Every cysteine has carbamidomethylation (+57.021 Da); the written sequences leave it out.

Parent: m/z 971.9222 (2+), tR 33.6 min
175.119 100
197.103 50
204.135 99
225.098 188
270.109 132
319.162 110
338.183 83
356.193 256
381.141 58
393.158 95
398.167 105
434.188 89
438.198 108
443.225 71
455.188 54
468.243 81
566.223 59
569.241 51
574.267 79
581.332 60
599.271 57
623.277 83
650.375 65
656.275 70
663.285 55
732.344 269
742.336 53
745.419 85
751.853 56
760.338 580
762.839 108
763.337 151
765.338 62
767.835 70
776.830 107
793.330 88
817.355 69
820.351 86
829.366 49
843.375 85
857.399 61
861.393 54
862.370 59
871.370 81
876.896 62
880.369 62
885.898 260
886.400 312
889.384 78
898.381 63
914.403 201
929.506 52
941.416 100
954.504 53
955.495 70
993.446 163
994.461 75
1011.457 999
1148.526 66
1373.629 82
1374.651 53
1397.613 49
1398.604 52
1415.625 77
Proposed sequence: [Carbamyl]-EPGDQGPAHPPGADMSHSL
Probability correct: 98%
PTMs: carbamylation on the N-terminus
Chemical formula: C80H119N25O30S
Calculated mass: 1941.8275 Da
Explained intensity: 55%
Protein: Small ribosomal subunit protein uS2m (MRPS2, Q9Y399)
Position in protein: 278-296
Residues the ladder does not order: G3-Q5, G6-A8, A13-D14, H17-L19
Annotated peaks:
175.119 100 ?
197.103 50 int(SH-CO)
204.135 99 ?
225.098 188 int(SH)
270.109 132 b2
319.162 110 ?
338.183 83 y3-H2O
356.193 256 y3
381.141 58 ?
393.158 95 ?
398.167 105 int(PGDQ)
434.188 89 ?
438.198 108 int(PPGAD)
443.225 71 y4
455.188 54 int(PGDQG)
468.243 81 ?
566.223 59 ?
569.241 51 int(PPGADM)
574.267 79 y5
581.332 60 ?
599.271 57 ?
623.277 83 ?
650.375 65 ?
656.275 70 ?
663.285 55 ?
732.344 269 ?
742.336 53 y15-H2O++
745.419 85 ?
751.853 56 ?
760.338 580 y7
762.839 108 ?
763.337 151 ?
765.338 62 ?
767.835 70 ?
776.830 107 ?
793.330 88 ?
817.355 69 y8
820.351 86 ?
829.366 49 ?
843.375 85 ?
857.399 61 ?
861.393 54 ?
862.370 59 ?
871.370 81 ?
876.896 62 y18-H2O++
880.369 62 ?
885.898 260 y18++
886.400 312 y18++ 13C
889.384 78 ?
898.381 63 ?
914.403 201 y9
929.506 52 ?
941.416 100 ?
954.504 53 ?
955.495 70 ?
993.446 163 y10-H2O
994.461 75 ?
1011.457 999 y10
1148.526 66 y11
1373.629 82 y14
1374.651 53 ?
1397.613 49 ?
1398.604 52 ?
1415.625 77 ?

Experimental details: The specimen is from Homo sapiens. Experimental condition: clinical group: histologically normal; time: adult; material: monocytes; extract: basic reversed-phase peptide fractionation; method: basic reversed-phase fractionation, LTQ Orbitrap Elite; fraction: 15. MS2 fragmentation method: HCD.